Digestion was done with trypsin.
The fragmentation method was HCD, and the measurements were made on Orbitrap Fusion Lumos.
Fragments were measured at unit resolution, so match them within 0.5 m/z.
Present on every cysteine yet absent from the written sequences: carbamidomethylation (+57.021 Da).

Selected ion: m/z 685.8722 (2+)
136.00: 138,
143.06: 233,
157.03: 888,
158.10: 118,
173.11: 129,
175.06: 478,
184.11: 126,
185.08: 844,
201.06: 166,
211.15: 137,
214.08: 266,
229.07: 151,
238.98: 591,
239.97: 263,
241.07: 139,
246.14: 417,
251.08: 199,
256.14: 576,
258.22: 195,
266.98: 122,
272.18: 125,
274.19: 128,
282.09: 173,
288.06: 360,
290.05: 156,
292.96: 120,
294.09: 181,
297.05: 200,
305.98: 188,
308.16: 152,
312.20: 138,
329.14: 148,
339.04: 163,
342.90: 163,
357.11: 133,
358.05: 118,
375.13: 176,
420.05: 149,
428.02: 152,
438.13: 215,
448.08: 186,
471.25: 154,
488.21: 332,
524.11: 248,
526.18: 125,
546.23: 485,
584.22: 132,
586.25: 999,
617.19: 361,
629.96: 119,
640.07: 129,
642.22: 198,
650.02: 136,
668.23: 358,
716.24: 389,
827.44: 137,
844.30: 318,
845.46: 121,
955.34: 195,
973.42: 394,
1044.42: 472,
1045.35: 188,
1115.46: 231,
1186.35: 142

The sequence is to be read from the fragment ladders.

Precursor m/z 685.8722, charge 2+, neutral mass 1369.730 Da.

y series read C-terminus first; origin at water plus a proton (19.018):
y1 175.06: +156.04 = R
y2 246.14: +71.08 = A
y3 375.13: +128.99 = E
y4 488.21: +113.08 = L/I
y5 617.19: +128.98 = E
y6 716.24: +99.05 = V
y7 844.30: +128.06 = K/Q
y8 973.42: +129.12 = E
y9 1044.42: +71.00 = A
y10 1115.46: +71.04 = A
From the last y ion to the whole peptide (MH+): 255.28 = possibly R + V (order not shown)

In the b series, reading runs from the N-terminus and begins at a proton (1.007):
b2 185.08: +184.07 = possibly A + L/I, or P + S (order not shown)
b3 256.14: +71.06 = A

So far the sequence reads [gap 184.07]AAAE(K/Q)VELEAR, with masses in place of the unread parts. L stands for leucine or isoleucine, which have the same mass.

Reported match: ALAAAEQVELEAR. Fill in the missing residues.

184.07: AL, 184.121 by calculation
The peptide's calculated mass is 1369.720 Da.

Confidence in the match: 99%
Annotation: 157.03 = a2 | 185.08 = b2 | 256.14 = b3 | 175.06 = y1 | 1044.42 = y9 | 246.14 = y2 | 973.42 = y8 | 716.24 = y6 | 617.19 = y5 | 488.21 = y4 | 844.30 = y7 | 1115.46 = y10 | 1045.35 = y9 iso1 | 375.13 = y3 | 229.07 = y2-NH3 | 357.11 = y3-H2O | 845.46 = y7 iso1